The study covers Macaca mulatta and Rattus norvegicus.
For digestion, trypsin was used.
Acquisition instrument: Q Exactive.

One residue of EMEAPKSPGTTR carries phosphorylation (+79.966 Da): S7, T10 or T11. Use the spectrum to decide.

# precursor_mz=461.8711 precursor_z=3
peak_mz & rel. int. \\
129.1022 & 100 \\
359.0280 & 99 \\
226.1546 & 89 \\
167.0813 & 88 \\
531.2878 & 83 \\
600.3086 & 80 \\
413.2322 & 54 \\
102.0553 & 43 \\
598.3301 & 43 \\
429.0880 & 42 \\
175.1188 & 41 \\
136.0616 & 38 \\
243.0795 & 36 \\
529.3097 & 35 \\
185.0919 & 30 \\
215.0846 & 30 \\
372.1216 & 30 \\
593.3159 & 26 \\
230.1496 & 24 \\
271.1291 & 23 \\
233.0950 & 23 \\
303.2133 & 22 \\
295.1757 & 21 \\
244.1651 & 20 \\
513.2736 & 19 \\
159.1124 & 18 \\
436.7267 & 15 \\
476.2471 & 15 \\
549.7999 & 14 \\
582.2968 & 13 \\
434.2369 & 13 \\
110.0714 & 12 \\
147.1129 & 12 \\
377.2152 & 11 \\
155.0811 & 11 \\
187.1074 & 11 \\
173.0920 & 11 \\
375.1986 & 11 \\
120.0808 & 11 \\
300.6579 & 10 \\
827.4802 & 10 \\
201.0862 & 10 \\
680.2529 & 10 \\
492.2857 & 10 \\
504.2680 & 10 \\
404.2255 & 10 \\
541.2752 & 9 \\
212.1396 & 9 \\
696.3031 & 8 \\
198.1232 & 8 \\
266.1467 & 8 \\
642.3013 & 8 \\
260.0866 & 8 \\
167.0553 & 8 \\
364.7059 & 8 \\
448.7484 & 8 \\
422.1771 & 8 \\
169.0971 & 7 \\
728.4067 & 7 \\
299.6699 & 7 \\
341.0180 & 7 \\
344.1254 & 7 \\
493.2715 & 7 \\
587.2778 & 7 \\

Putting the modification on S7 matches y3 at 377.2152, y4 at 434.2369 and y5 at 531.2878; putting it on T10 does not. The ions y3 at 377.2152, y4 at 434.2369 and y5 at 531.2878 fit S7 and not T11. Site: S7. Peptide: EMEAPKS(ph)PGTTR.

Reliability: 0.99
Peak assignments: 102.0553 is a1, 175.1188 is y1, 233.0950 is a2, 243.0795 is b2-18, 266.1467 is y5^2, 300.6579 is y6-98^2, 364.7059 is y7-98^2, 372.1216 is b3-18, 377.2152 is y3, 413.2322 is y8-98^2, 434.2369 is y4, 448.7484 is y9-98^2, 513.2736 is y5-18, 531.2878 is y5, 600.3086 is y6-98, 728.4067 is y7-98